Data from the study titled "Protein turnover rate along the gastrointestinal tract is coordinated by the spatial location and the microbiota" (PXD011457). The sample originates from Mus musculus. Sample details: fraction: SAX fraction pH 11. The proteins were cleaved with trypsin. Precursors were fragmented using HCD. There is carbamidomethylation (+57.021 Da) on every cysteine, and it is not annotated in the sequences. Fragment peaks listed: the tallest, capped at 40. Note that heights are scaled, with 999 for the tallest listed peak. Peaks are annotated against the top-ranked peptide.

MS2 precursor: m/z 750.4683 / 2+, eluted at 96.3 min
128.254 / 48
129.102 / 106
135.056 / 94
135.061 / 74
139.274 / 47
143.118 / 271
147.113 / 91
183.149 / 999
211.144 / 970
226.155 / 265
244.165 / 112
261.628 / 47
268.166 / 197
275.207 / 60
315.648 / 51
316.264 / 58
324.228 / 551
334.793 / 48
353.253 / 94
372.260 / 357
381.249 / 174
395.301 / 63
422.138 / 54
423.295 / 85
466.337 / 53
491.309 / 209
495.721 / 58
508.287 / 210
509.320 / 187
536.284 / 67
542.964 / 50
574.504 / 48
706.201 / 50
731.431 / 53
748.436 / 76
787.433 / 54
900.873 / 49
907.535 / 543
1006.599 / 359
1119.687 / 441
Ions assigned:
* 147.113 = y1 +K
* 275.207 = y2 +K
* 372.260 = y3 +P
* 509.320 = y4 +H
* 907.535 = y8
* 1006.599 = y9 +V
* 1119.687 = y10 +L
* 268.166 = b3 +GIP
* 381.249 = b4 +I
* 129.102 = y1-H2O
* 491.309 = y4-H2O
* 143.118 = a2
* 353.253 = a4
* 324.228 = int(IPI)
* 423.295 = int(PILV)
What it could be: {"GIPILVGLLDHPKK": "99%"}
PTMs: none | Precursor error: -1.0 ppm | Order not fixed by the main ion series: G1-P3, G7-D10